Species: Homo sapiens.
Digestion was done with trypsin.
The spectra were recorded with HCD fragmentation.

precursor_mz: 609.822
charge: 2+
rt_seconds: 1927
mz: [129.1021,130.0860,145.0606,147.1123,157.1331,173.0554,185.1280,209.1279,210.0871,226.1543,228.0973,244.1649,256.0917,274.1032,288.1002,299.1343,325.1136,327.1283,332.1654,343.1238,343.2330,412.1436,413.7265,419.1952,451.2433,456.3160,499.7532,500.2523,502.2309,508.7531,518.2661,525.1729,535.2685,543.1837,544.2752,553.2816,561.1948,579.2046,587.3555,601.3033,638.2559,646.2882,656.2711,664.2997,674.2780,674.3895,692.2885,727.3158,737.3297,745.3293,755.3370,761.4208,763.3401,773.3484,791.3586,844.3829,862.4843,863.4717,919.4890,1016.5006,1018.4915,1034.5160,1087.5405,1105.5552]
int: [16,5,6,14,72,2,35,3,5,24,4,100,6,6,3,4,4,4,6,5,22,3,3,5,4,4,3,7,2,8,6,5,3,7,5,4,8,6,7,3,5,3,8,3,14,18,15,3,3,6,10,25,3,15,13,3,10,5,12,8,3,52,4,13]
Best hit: LAN[Deamidated]GTSSMIVPK
Estimated probability: 99%
Mods: deamidation on N3
Formula: C52H91N13O18S
Intensity explained: 70%
Cleavages seen: 10 of 11
Protein's organism: Homo sapiens
Observed mass: 1217.629 Da
Ions assigned:
mz,ion
147.1123,y1
244.1649,y2
343.2330,y3
456.3160,y4
587.3555,y5
674.3895,y6
761.4208,y7
919.4890,y9
1034.5160,y10
1105.5552,y11
553.2816,y11++
185.1280,b2
129.1021,y1-H2O
130.0860,y1-NH3
226.1543,y2-H2O
451.2433,y9-H2O++
1016.5006,y10-H2O
508.7531,y10-H2O++
1087.5405,y11-H2O
544.2752,y11-H2O++
157.1331,a2
601.3033,parent-NH3++
145.0606,internal-N[Deamidated]G-CO
173.0554,internal-N[Deamidated]G
256.0917,internal-N[Deamidated]GT-H2O
274.1032,internal-N[Deamidated]GT
332.1654,internal-SMI
419.1952,internal-SSMI